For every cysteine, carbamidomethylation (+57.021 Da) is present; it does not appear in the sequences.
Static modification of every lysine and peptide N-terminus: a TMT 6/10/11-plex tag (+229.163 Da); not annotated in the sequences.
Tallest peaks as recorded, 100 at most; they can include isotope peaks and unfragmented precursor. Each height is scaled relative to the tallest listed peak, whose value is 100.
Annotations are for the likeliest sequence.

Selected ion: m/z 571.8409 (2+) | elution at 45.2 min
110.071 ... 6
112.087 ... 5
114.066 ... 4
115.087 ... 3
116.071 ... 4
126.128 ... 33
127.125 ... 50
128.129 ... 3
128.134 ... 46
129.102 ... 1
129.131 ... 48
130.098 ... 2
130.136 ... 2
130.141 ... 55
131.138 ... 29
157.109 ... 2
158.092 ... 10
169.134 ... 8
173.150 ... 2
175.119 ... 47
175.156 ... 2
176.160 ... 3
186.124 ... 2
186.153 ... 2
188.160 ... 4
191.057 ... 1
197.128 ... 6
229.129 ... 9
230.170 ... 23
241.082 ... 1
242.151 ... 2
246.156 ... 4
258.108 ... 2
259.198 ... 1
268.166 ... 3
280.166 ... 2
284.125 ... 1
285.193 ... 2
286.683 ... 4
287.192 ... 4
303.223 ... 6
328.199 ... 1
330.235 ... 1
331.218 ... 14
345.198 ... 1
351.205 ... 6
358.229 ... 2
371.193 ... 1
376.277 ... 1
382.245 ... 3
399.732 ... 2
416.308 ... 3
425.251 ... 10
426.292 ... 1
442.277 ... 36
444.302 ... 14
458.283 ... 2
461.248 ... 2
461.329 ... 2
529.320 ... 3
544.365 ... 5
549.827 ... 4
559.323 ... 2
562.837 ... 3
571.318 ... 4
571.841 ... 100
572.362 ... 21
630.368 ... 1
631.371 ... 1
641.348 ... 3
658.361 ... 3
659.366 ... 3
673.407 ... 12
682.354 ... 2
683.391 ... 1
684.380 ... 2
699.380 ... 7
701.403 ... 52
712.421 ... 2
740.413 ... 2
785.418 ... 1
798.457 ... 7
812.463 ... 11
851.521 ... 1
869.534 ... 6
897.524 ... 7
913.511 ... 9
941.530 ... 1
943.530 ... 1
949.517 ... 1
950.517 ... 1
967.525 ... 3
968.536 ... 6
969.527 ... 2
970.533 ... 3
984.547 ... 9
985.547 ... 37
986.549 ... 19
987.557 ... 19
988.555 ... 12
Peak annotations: 175.119 = y1 | 246.156 = y2 | 442.277 = y4 | 699.380 = y6 | 812.463 = y7 | 331.218 = b1 | 444.302 = b2 | 701.403 = b4 | 798.457 = b5 | 897.524 = b6 | 157.109 = y1-H2O | 158.092 = y1-NH3 | 229.129 = y2-NH3 | 328.199 = y3-NH3 | 425.251 = y4-NH3 | 682.354 = y6-NH3 | 426.292 = b2-H2O | 683.391 = b4-H2O | 684.380 = b4-NH3 | 303.223 = a1 | 416.308 = a2 | 544.365 = a3 | 673.407 = a4 | 869.534 = a6 | 562.837 = precursor-H2O 2+ | 571.841 = precursor 2+ | 169.134 = internal PV-CO | 197.128 = internal PV | 242.151 = internal LQ | 258.108 = internal QE | 268.166 = internal PVA | 371.193 = internal LQE | 112.087 = immonium R-NH3 | 230.170 = tag ion | 126.128 = reporter | 127.125 = reporter | 128.129 = reporter | 128.134 = reporter | 129.131 = reporter | 130.136 = reporter | 130.141 = reporter | 131.138 = reporter
Hits:
- TLQEPVAR, almost certain, 99%
Theoretical neutral mass: 1141.6658 Da; Precursor mass error: +1.3 ppm; Intensity explained: 73%; Bond coverage: 6 of 7; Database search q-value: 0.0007; Protein: tRNA-uridine aminocarboxypropyltransferase 2 (DTWD2, Q8NBA8); Protein positions: 9-16; Organism: Homo sapiens; Order not shown by the fragments: Q3-E4

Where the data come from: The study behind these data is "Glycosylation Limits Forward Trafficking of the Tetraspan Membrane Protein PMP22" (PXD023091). Sample source (organism): Homo sapiens. Experimental condition: strain: HEK293; material: cell lysate; treatment: anti-myc co-immunoprecipitation (PMP22 bait); extract: anti-myc immunoprecipitate; method: TMT 6-plex, MudPIT LC-MS/MS. For digestion, trypsin was used. For these spectra the fragmentation method was HCD.